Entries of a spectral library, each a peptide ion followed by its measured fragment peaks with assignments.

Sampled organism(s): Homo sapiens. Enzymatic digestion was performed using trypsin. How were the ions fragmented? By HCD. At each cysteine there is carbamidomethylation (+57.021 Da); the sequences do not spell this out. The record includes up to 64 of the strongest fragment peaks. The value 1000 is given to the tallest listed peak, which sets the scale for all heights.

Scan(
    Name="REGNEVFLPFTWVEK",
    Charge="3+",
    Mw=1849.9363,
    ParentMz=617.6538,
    mass_to_charge=np.array([110.072, 120.081, 129.102, 130.066, 130.086, 136.076, 147.113, 157.134, 159.092, 169.097, 170.118, 175.119, 185.128, 196.133, 204.135, 213.160, 217.133, 227.102, 240.135, 245.128, 258.063, 272.079, 288.134, 292.130, 311.170, 314.126, 317.218, 321.228, 328.165, 345.275, 346.176, 375.229, 384.167, 387.195, 404.197, 453.740, 457.216, 493.275, 532.255, 543.314, 558.264, 561.305, 566.243, 580.234, 584.282, 586.257, 592.288, 657.327, 662.355, 663.324, 685.326, 697.361, 774.358, 791.383, 804.400, 809.428, 832.396, 836.320, 906.473, 917.490, 954.446, 994.408, 1022.394, 1154.553]),
    int=np.array([461, 1000, 321, 151, 166, 838, 157, 285, 328, 163, 124, 156, 129, 109, 131, 95, 174, 118, 234, 136, 234, 139, 91, 111, 208, 157, 140, 93, 110, 136, 256, 153, 181, 104, 143, 109, 144, 105, 95, 133, 185, 103, 94, 125, 91, 782, 437, 125, 118, 620, 518, 100, 136, 375, 450, 114, 547, 96, 381, 149, 213, 115, 106, 95]),
    ion=["", "imm F", "y1-18", "y2-17^2+", "y1-17", "", "y1", "", "imm W", "", "", "", "", "", "", "", "", "", "", "", "", "", "", "", "", "", "", "", "internal PFT-18", "", "internal PFT", "y3", "", "", "", "y7^2+", "b4", "", "internal PFTW", "", "a5", "y4", "", "", "", "b5", "", "", "y5", "", "b6", "", "", "", "a7", "y6", "b7", "", "y7", "", "", "", "", ""]
)
How sure: 99%

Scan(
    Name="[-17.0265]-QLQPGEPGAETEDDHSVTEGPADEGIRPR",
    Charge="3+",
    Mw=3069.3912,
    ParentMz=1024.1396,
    mass_to_charge=np.array([129.102, 136.076, 155.082, 175.119, 187.072, 197.129, 200.140, 225.123, 226.119, 229.119, 242.150, 272.172, 284.125, 315.094, 329.193, 353.182, 355.162, 357.250, 364.215, 367.162, 385.173, 400.183, 428.286, 429.137, 515.321, 534.283, 598.380, 650.294, 657.357, 668.305, 700.282, 727.421, 741.414, 776.354, 794.423, 810.908, 812.378, 812.453, 815.307, 832.421, 850.431, 868.423, 900.746, 917.487, 925.935, 932.485, 960.465, 1040.987, 1067.565, 1098.432, 1105.507, 1116.609, 1209.053, 1218.057, 1309.692, 1311.088, 1359.619, 1368.562, 1453.797, 1454.784, 1470.698, 1620.822, 1621.807, 1708.704]),
    int=np.array([88, 61, 259, 94, 71, 186, 61, 114, 51, 103, 54, 79, 1000, 80, 53, 356, 81, 233, 85, 120, 91, 73, 56, 48, 70, 84, 83, 120, 56, 95, 57, 235, 356, 50, 50, 262, 91, 49, 140, 61, 181, 87, 49, 86, 50, 52, 56, 48, 87, 48, 56, 47, 132, 716, 49, 52, 236, 80, 49, 124, 58, 76, 107, 80]),
    ion=["", "", "", "y1", "", "a2", "", "b2", "internal PGA", "", "", "y2", "internal PGE", "", "", "b3", "internal EPGA", "", "y6^2+", "", "internal TEGP", "", "", "", "", "y10^2+", "y5", "", "", "", "", "y6", "", "", "", "y15^2+", "", "", "", "", "", "y16^2+", "", "", "y17^2+", "", "", "y19^2+", "y10", "", "y20^2+", "", "y23-18^2+", "y23^2+", "", "y25^2+", "y26^2+", "", "", "", "", "y15", "", ""]
)
How sure: 99%

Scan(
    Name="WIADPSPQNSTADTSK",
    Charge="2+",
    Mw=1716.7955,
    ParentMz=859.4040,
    mass_to_charge=np.array([129.102, 130.064, 132.080, 141.101, 147.112, 157.096, 159.091, 170.059, 175.118, 185.091, 187.086, 200.143, 210.127, 226.117, 227.153, 234.144, 255.148, 272.174, 283.143, 300.119, 300.154, 300.169, 326.184, 335.191, 340.159, 354.179, 371.206, 410.202, 427.192, 441.212, 450.217, 469.206, 486.232, 510.228, 516.232, 521.254, 524.245, 524.746, 561.336, 568.263, 611.277, 616.788, 622.301, 697.276, 709.333, 714.302, 730.419, 823.375, 841.451, 898.383, 934.405, 951.428, 1013.441, 1030.478, 1031.460, 1048.485, 1135.517, 1145.499, 1214.557, 1215.542, 1232.569, 1347.598, 1418.632, 1531.707]),
    int=np.array([47, 44, 19, 15, 23, 27, 168, 46, 16, 47, 83, 91, 16, 45, 60, 37, 245, 1000, 69, 20, 24, 251, 47, 52, 42, 32, 52, 19, 22, 16, 48, 93, 67, 19, 32, 60, 18, 214, 53, 31, 15, 68, 65, 16, 94, 67, 18, 121, 24, 59, 29, 43, 18, 45, 24, 478, 98, 19, 71, 36, 577, 76, 170, 18]),
    ion=["y1-18", "", "", "", "y1", "internal PS-28", "imm W", "", "", "internal PS", "", "", "", "internal PQ", "", "y2", "", "a2", "", "internal DPS", "internal IAD", "b2", "", "y3", "internal PQN", "", "b3", "internal PSPQ", "internal SPQN", "", "y4", "", "b4", "", "y10-17^2+", "y5", "internal PSPQN", "y10^2+", "", "y11^2+", "internal PSPQNS", "y12^2+", "y6", "", "y7", "", "", "y8", "", "", "y9-17", "y9", "", "y10-18", "y10-17", "y10", "y11", "", "y12-18", "y12-17", "y12", "y13", "y14", "y15"]
)
How sure: 99%